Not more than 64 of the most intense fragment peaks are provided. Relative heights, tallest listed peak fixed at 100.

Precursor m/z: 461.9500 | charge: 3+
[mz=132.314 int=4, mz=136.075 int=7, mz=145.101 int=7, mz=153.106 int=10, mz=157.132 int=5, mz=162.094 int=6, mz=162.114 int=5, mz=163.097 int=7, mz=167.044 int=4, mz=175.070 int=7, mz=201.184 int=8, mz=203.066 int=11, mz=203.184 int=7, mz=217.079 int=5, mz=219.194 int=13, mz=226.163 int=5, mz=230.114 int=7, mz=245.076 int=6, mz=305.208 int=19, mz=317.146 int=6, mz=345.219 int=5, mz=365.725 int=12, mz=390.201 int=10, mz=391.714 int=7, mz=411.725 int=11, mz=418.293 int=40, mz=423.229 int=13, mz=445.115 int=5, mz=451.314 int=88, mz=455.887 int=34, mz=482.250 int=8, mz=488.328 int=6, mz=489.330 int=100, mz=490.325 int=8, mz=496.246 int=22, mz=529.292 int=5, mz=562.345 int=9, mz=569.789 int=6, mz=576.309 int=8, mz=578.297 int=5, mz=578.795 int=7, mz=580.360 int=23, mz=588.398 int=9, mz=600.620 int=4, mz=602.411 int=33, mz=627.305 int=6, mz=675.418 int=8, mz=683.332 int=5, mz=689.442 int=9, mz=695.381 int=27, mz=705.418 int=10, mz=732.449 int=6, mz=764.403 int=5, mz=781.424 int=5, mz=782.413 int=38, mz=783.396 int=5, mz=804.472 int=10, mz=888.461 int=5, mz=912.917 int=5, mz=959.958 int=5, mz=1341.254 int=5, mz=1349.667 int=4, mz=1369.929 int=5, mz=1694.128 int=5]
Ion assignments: 451.314: y(1) +K(itraq8); 226.163: y(1)²⁺; 580.360: y(2) +E; 695.381: y(3) +D; 782.413: y(4) +S; 391.714: y(4)²⁺; 418.293: b(1) +(itraq8)-L; 489.330: b(2) +A; 602.411: b(3) +I; 689.442: b(4) +S; 804.472: b(5) +D; 562.345: y(2)-H2O; 764.403: y(4)-H2O; 175.070: SD-CO internal; 203.066: SD internal; 217.079: DE-CO internal; 245.076: DE internal; 305.208: whole tag; 490.325: b(2) 13C
Likeliest peptide: (itraq8)-LAISDEK(itraq8) (confident, 99%)
PTMs: an iTRAQ 8-plex tag on the N-terminus and an iTRAQ 8-plex tag on K7
Molecular formula: C47[13C]14H106N14[15N]2O19
Theoretical neutral mass: 1382.8231 Da
Precursor mass error: +3.7 ppm
Observed mass: 1382.828 Da

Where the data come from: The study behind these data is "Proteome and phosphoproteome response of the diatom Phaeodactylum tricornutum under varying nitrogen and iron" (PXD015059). Organism(s): Phaeodactylum tricornutum. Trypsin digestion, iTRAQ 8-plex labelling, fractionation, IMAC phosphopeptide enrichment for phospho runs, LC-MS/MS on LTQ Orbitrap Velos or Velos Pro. Sample details: material: cells; fraction: fraction 2. Mass spectrometer: LTQ Orbitrap Velos.